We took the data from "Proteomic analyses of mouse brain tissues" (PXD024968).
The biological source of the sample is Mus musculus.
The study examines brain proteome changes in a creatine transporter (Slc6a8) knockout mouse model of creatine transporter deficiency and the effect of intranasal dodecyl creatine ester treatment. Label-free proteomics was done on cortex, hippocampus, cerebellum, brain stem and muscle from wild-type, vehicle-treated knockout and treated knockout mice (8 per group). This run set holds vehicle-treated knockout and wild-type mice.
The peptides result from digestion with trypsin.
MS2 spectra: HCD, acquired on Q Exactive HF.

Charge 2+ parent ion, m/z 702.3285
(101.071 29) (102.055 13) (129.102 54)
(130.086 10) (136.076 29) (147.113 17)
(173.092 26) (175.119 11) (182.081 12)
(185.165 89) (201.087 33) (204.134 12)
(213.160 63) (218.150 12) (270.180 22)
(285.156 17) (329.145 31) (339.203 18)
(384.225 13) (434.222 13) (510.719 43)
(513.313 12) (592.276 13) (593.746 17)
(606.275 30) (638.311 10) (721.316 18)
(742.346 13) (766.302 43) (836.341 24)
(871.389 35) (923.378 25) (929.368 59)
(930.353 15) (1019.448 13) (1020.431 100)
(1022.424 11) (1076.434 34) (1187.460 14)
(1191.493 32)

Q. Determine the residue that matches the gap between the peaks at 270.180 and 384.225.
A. gap=114.045; residue=asparagine (N); residue mass=114.043

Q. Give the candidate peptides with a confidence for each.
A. VLGNPSN[Deamidated]EEMNAK
Estimated probability: 0.98

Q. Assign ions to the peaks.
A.
102.055  immonium E
129.102  y1-H2O
130.086  y1-NH3
147.113  y1
185.165  a2
213.160  b2
218.150  y2
270.180  b3
285.156  LGN internal
384.225  b4
510.719  y9++
592.276  y5
721.316  y6
836.341  y7
923.378  y8
1020.431  y9
1191.493  y11

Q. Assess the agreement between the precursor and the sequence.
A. The mass error is +1.9 ppm, as the calculated m/z is 702.3272.

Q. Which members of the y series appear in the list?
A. y1, y2, y5, y6, y7, y8, y9 and y11.

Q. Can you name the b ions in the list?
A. b2, b3 and b4.

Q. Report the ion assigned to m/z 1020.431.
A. The annotation at m/z 1020.431 is y9, which stands for the last 9 residues (PSNEEMNAK), charge 1+.